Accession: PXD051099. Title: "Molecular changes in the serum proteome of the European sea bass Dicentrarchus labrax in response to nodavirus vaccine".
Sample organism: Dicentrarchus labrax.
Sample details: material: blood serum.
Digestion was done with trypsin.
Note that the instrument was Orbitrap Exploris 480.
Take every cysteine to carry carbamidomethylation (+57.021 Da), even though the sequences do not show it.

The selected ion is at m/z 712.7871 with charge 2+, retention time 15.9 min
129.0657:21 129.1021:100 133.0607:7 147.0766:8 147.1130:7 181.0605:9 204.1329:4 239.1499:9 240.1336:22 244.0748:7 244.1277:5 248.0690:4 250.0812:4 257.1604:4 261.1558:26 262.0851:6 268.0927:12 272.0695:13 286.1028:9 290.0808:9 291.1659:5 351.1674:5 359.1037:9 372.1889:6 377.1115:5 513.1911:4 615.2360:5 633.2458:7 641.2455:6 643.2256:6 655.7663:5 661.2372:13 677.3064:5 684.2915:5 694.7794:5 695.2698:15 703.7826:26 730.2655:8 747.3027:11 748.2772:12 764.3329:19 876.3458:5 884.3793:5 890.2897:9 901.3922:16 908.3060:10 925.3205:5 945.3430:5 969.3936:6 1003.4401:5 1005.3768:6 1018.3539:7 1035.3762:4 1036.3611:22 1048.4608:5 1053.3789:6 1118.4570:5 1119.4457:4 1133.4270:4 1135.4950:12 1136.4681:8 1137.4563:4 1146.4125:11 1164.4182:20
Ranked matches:
1. [Acetyl]-SCSFHSCQQKN (confidence 0.90)
Modified residues: acetylation on the N-terminus
Formula: C56H85N19O21S2
Mass error: -0.9 ppm
Explained intensity: 49%
Bond coverage: 9 of 10
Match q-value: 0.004
Order not shown by the fragments: S1-C2
Assignments:
129.0657 21 ?
129.1021 100 ?
133.0607 7 y1+
147.0766 8 ?
147.1130 7 ?
181.0605 9 ?
204.1329 4 ?
239.1499 9 ?
240.1336 22 ?
244.0748 7 ?
244.1277 5 y2-NH3+
248.0690 4 internal CS
250.0812 4 ?
257.1604 4 internal QK
261.1558 26 y2+
262.0851 6 a2+
268.0927 12 ?
272.0695 13 b2-H2O+
286.1028 9 ?
290.0808 9 b2+
291.1659 5 ?
351.1674 5 ?
359.1037 9 b3-H2O+
372.1889 6 y3-NH3+
377.1115 5 b3+
513.1911 4 internal HSCQ
615.2360 5 ?
633.2458 7 a5+
641.2455 6 ?
643.2256 6 b5-H2O+
655.7663 5 ?
661.2372 13 b5+
677.3064 5 y5+
684.2915 5 ?
694.7794 5 ?
695.2698 15 ?
703.7826 26 precursor-H2O++
730.2655 8 b6-H2O+
747.3027 11 y6-NH3+
748.2772 12 b6+
764.3329 19 y6+
876.3458 5 ?
884.3793 5 ?
890.2897 9 b7-H2O+
901.3922 16 y7+
908.3060 10 b7+
925.3205 5 ?
945.3430 5 ?
969.3936 6 ?
1003.4401 5 ?
1005.3768 6 ?
1018.3539 7 b8-H2O+
1035.3762 4 ?
1036.3611 22 b8+
1048.4608 5 y8+
1053.3789 6 ?
1118.4570 5 y9-NH3+
1119.4457 4 ?
1133.4270 4 ?
1135.4950 12 y9+
1136.4681 8 ?
1137.4563 4 ?
1146.4125 11 b9-H2O+
1164.4182 20 b9+